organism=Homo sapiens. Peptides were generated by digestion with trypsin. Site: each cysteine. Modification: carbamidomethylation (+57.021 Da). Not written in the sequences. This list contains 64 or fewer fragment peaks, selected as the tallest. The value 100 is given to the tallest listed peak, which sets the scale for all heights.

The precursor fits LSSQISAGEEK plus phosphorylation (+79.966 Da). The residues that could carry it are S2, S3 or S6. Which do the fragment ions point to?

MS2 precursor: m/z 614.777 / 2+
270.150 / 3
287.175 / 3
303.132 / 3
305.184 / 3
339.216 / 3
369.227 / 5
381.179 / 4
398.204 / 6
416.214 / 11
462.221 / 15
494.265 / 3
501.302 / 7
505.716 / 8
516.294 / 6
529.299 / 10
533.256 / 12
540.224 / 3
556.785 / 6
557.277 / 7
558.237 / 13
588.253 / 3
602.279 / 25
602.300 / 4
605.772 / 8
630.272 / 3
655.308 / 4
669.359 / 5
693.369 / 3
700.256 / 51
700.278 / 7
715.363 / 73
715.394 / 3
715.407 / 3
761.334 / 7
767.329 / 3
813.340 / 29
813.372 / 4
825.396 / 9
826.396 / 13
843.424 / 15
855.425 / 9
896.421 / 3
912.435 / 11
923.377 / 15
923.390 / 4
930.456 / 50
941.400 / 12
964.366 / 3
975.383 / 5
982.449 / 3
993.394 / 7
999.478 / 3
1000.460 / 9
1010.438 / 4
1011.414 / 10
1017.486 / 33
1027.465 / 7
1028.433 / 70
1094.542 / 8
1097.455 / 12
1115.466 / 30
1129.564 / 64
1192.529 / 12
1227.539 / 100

It is on S6, making the peptide LSSQIS[Phospho]AGEEK. Putting the modification on S6 matches y6 at 700.256, y7 at 813.340 and y8 at 941.400; putting it on S3 does not. Ion(s) y6 at 700.256, y7 at 813.340 and y9 at 1028.433: match for S6, no match for S2.

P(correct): 99%
Fragment annotation: 270.150 is b3-H2O; 303.132 is int SSQ; 398.204 is b4-H2O; 416.214 is b4; 462.221 is y4; 501.302 is a5; 505.716 is y9-H2O++; 529.299 is b5; 533.256 is y5; 558.237 is y10++; 602.279 is y6-H3PO4; 605.772 is p-H2O++; 669.359 is b7-H3PO4; 700.256 is y6; 715.363 is y7-H3PO4; 767.329 is b7; 813.340 is y7; 843.424 is y8-H3PO4; 855.425 is b9-H3PO4; 923.390 is y8-H2O; 930.456 is y9-H3PO4; 941.400 is y8; 1011.414 is y9-NH3; 1017.486 is y10-H3PO4; 1028.433 is y9; 1097.455 is y10-H2O; 1115.466 is y10